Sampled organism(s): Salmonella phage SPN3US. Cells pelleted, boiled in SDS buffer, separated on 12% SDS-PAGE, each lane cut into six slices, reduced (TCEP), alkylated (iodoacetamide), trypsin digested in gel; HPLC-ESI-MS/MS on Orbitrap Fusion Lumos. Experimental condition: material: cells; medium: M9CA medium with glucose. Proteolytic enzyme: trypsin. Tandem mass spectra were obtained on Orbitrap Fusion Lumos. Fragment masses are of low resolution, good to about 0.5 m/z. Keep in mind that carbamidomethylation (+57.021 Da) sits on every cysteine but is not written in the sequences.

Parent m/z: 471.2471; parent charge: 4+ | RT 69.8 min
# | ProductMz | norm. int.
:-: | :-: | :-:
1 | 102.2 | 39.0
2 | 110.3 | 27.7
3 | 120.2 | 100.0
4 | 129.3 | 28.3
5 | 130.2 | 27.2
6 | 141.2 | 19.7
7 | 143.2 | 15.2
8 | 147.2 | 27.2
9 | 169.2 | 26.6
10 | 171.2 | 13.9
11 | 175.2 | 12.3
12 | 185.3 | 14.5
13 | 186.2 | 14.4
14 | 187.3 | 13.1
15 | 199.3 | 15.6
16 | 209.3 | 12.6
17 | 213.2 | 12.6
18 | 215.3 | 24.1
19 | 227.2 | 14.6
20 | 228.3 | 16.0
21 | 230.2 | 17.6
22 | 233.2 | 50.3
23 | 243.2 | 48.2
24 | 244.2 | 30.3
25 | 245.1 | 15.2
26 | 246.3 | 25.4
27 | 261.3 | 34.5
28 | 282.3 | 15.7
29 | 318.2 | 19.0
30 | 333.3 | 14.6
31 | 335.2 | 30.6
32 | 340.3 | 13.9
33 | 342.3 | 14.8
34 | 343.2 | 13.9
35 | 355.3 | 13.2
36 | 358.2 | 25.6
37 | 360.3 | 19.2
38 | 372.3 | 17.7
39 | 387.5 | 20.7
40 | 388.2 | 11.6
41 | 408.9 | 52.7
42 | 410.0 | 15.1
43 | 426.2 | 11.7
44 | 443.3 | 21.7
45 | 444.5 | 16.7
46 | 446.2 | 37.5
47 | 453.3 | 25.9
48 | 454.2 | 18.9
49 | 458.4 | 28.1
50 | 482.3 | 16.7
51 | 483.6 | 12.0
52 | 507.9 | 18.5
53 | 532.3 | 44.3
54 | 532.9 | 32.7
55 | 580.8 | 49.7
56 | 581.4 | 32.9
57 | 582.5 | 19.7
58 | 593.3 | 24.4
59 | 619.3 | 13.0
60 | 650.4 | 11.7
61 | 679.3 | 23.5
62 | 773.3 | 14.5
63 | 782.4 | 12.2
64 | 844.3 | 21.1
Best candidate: (ac)-AFGQFEPPALYHHVVK
Estimated confidence: probable, 90%
Modified residues: acetylation on the N-terminus
Monoisotopic mass: 1880.9574 Da
Mass error: +1.0 ppm
Intensity explained: 36%
Backbone bonds with an ion: 11 of 15
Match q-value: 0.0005
Observed mass: 1880.959 Da
Peak annotations: imm. H at 110.3, imm. F at 120.2, y1 at 147.2, y2-H2O at 228.3, a2 at 233.2, b2-H2O at 243.2, y2 at 246.3, b2 at 261.3, b3 at 318.2, b4 at 446.2, y4 at 482.3, y9++ at 532.3, y10++ at 580.8, b5 at 593.3, y5 at 619.3, y6 at 782.4